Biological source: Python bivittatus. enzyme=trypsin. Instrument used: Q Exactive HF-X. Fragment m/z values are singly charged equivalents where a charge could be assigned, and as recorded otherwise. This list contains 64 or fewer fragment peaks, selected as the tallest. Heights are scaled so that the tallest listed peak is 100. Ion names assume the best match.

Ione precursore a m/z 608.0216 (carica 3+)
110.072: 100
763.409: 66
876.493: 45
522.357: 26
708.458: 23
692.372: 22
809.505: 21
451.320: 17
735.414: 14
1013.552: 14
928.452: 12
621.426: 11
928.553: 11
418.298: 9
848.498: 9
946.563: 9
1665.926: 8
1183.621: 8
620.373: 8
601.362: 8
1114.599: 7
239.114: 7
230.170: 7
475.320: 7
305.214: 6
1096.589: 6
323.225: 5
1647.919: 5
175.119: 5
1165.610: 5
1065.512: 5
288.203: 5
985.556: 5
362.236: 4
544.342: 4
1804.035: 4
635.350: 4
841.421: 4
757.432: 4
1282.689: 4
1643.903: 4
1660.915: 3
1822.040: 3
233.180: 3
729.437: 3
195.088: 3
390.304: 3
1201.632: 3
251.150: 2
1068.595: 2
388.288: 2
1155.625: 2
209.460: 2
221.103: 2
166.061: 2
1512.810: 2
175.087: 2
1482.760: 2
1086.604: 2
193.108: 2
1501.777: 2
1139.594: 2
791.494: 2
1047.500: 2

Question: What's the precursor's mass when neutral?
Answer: Applying (m/z − 1.00728) × 3 yields 1821.043 Da.

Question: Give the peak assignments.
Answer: 451.320 (y1), 522.357 (y2), 621.426 (y3), 708.458 (y4), 809.505 (y5), 946.563 (y6), 362.236 (b1), 475.320 (b2), 635.350 (b3), 692.372 (b4), 763.409 (b5), 876.493 (b6), 1013.552 (b7), 1114.599 (b8), 1201.632 (b9), 791.494 (y5-H2O), 928.553 (y6-H2O), 1096.589 (b8-H2O), 1183.621 (b9-H2O), 1282.689 (b10-H2O), 735.414 (a5), 848.498 (a6), 985.556 (a7), 1086.604 (a8), 1822.040 (parent), 221.103 (internal-HT-H2O), 239.114 (internal-HT), 251.150 (internal-IH), 110.072 (imm H), 305.214 (cleaved tag)

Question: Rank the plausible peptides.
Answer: {"[TMTpro]-GLC[Carbamidomethyl]GAIHTSVAK[TMTpro]": "99%"}

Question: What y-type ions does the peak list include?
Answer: y1, y2, y3, y4, y5 and y6.

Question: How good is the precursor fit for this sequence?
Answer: We calculate m/z 608.0215, so the error is +0.1 ppm.